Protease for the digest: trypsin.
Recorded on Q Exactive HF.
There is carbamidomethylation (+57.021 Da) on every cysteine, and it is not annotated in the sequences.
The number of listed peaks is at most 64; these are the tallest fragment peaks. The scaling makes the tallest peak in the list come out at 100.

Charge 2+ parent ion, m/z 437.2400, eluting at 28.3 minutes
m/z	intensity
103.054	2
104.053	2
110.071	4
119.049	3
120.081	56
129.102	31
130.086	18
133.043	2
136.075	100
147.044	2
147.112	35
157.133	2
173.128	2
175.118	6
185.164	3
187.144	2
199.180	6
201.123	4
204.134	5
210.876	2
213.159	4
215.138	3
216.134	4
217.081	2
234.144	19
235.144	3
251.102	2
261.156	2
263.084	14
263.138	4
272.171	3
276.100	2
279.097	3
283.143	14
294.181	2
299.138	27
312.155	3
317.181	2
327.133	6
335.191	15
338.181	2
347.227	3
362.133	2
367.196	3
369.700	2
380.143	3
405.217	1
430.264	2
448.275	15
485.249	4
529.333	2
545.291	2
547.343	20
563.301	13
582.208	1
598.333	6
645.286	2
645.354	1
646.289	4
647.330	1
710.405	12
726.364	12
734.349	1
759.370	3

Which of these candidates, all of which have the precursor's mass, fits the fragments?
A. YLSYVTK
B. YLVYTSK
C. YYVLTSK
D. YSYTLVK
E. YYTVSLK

C, YYVLTSK. Looking at matched b and y ions, we get 3 for A, 4 for B, 7 for C, 3 for D and 5 for E.

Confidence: secure, 99%
Annotated peaks: {"y1-H2O": 129.102, "y1-NH3": 130.086, "imm Y": 136.075, "y1": 147.112, "int(VL-CO)": 185.164, "int(LT-CO)": 187.144, "int(VL)": 213.159, "int(LT)": 215.138, "y2-H2O": 216.134, "y2": 234.144, "int(YV-CO)": 235.144, "int(YV)": 263.138, "a2": 299.138, "y3-H2O": 317.181, "b2": 327.133, "y3": 335.191, "y4-H2O": 430.264, "y4": 448.275, "y5-H2O": 529.333, "y5": 547.343, "y6": 710.405}